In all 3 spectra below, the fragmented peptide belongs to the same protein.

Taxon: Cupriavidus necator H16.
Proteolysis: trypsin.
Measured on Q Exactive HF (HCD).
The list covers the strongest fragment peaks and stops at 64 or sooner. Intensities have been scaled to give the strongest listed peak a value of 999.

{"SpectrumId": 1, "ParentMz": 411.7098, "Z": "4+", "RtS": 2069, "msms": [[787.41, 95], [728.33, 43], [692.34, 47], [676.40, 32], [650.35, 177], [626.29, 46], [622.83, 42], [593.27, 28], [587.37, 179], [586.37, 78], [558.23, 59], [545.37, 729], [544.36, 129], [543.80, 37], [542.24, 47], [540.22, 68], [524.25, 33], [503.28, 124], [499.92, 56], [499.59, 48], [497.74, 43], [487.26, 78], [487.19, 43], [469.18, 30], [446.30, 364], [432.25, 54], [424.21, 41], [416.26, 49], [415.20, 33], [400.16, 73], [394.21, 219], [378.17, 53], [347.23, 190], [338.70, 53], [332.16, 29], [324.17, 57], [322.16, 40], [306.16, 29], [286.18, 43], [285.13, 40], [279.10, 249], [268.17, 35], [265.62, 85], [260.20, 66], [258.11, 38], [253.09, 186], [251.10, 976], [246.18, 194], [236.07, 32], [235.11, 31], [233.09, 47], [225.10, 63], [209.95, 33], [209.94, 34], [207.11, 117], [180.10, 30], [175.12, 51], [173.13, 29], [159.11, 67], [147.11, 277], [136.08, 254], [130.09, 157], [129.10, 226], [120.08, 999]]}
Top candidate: FDHSALSVHFAGEVK, confident, 99%
Fragment ions:
  120.08 imm F
  129.10 y1-H2O
  130.09 y1-NH3
  147.11 y1
  235.11 a2
  246.18 y2
  258.11 internal-AGE
  306.16 internal-SVH-H2O
  324.17 internal-SVH
  332.16 b9+++
  394.21 y7++
  400.16 b3
  432.25 y4
  469.18 b4-H2O
  487.19 b4
  487.26 y9++
  497.74 b9++
  499.59 y14+++
  499.92 y14+++ isotope
  503.28 y5
  540.22 b5-H2O
  543.80 y10++
  558.23 b5
  622.83 y12++
  626.29 b12-H2O++
  650.35 y6
  787.41 y7

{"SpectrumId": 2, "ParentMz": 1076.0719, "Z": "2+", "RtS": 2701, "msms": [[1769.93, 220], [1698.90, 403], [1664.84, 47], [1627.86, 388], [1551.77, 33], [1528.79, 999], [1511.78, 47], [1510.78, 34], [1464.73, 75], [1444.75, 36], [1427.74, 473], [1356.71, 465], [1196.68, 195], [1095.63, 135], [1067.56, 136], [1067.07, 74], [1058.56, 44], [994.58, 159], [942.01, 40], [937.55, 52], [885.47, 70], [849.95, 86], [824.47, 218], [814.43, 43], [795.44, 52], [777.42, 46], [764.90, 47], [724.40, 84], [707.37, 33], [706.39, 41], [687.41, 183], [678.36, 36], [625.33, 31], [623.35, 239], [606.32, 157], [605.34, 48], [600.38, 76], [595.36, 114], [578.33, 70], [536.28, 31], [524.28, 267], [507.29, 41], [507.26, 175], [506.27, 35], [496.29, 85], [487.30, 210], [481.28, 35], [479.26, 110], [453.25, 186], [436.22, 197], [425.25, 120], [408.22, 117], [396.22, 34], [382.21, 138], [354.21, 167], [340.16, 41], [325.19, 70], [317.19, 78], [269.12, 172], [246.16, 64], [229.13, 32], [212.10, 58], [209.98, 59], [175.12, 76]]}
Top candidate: GPNLAAVTAC(cam)TTGLHSIGLAAR, confident, 99%
Fragment ions:
  175.12 y1
  212.10 internal-PN
  229.13 y2-NH3
  246.16 y2
  269.12 b3
  317.19 y3
  325.19 internal-PNL
  354.21 a4
  382.21 b4
  396.22 internal-PNLA
  425.25 a5
  436.22 b5-NH3
  453.25 b5
  487.30 y5
  496.29 a6
  506.27 b6-H2O
  507.26 b6-NH3
  524.28 b6
  595.36 a7
  600.38 y6
  605.34 b7-H2O
  606.32 b7-NH3
  623.35 b7
  687.41 y7
  706.39 b8-H2O
  707.37 b8-NH3
  724.40 b8
  764.90 y15++
  777.42 b9-H2O
  795.44 b9
  814.43 y16++
  824.47 y8
  849.95 y17++
  885.47 y18++
  937.55 y9
  942.01 y19++
  994.58 y10
  1067.07 parent-H2O++
  1067.56 parent-NH3++
  1095.63 y11
  1196.68 y12
  1356.71 y13
  1427.74 y14
  1464.73 b15
  1510.78 y15-H2O
  1511.78 y15-H2O isotope
  1528.79 y15
  1551.77 b16
  1627.86 y16
  1664.84 b17
  1698.90 y17
  1769.93 y18

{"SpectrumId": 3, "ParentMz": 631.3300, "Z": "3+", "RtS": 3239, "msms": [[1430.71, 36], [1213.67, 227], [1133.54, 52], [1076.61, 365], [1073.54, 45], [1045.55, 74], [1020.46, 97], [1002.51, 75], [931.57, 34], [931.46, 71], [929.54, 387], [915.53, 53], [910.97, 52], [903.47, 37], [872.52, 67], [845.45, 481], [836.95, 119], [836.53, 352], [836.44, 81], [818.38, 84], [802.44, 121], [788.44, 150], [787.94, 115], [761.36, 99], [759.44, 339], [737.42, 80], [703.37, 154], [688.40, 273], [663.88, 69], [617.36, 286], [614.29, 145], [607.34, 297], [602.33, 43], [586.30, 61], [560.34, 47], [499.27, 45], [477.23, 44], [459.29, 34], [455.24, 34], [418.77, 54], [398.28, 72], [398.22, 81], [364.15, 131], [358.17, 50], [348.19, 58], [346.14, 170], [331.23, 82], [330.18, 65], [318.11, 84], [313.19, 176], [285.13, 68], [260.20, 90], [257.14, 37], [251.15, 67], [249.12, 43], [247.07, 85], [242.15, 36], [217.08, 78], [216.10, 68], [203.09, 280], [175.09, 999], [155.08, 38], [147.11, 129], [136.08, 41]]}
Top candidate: AMDTFIHFGIAAGTQALK, confident, 99%
Fragment ions:
  147.11 y1
  175.09 a2
  203.09 b2
  217.08 internal-DT
  242.15 internal-GIA
  247.07 internal-MD
  249.12 internal-TF
  251.15 internal-IH
  257.14 internal-HF-CO
  260.20 y2
  285.13 internal-HF
  313.19 internal-QAL
  318.11 b3
  331.23 y3
  346.14 internal-DTF-H2O
  358.17 internal-AGTQ
  364.15 internal-DTF
  398.22 internal-FIH
  455.24 internal-IHFG
  459.29 y4
  477.23 internal-DTFI
  499.27 internal-TFIH
  560.34 y5
  607.34 y12++
  617.36 y6
  663.88 y13++
  688.40 y7
  737.42 y14++
  759.44 y8
  787.94 y15++
  788.44 y15++ isotope
  836.44 y16-H2O++
  836.95 y16-NH3++
  845.45 y16++
  872.52 y9
  910.97 y17++
  929.54 y10
  1020.46 b9
  1076.61 y11
  1133.54 b10
  1213.67 y12
Probable second peptide in the scan: ISFLVTADALGR (2+), giving b3 348.19, y6 602.33, y7 703.37, y8 802.44, y9 915.53

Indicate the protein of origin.
3-oxoacyl-[acyl-carrier-protein] synthase 2 (fabF, Q0K8M3).

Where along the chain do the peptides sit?
FDHSALSVHFAGEVK (41-55), AMDTFIHFGIAAGTQALK (70-87), GPNLAAVTACTTGLHSIGLAAR (155-176).

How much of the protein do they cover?
Residues covered: 55; residues in the protein: 410; coverage: 13%.